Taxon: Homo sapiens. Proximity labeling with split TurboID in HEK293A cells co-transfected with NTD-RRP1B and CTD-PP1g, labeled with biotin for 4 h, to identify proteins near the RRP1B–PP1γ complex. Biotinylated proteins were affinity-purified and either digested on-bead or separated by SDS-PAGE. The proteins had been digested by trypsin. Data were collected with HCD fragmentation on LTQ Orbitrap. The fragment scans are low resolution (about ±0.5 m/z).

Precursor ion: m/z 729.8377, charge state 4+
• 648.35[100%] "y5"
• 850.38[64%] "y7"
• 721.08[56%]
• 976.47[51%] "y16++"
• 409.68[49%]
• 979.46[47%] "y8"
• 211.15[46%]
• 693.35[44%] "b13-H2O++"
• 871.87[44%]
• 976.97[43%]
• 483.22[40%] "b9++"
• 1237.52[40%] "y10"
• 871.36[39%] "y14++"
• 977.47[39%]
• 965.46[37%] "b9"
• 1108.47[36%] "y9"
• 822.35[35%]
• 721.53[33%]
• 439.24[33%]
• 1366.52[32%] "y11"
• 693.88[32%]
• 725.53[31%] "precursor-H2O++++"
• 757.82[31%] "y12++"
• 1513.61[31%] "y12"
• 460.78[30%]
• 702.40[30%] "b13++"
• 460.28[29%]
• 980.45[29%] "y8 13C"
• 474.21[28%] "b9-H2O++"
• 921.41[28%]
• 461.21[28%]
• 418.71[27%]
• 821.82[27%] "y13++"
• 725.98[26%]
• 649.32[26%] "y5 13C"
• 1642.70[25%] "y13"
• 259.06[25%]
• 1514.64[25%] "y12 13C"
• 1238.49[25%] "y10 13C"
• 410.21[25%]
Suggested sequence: EGAQANRHTPLVEFEEEESDKRESE 90%
Chemical formula: C120H186N36O49 | Explained intensity: 57% | Protein: Methylcrotonoyl-CoA carboxylase subunit alpha, mitochondrial (MCCC1, Q96RQ3) | Observed mass: 2915.322 Da | Residues the ladder does not order: E1-T9, P10-L11, S19-D20, K21-E25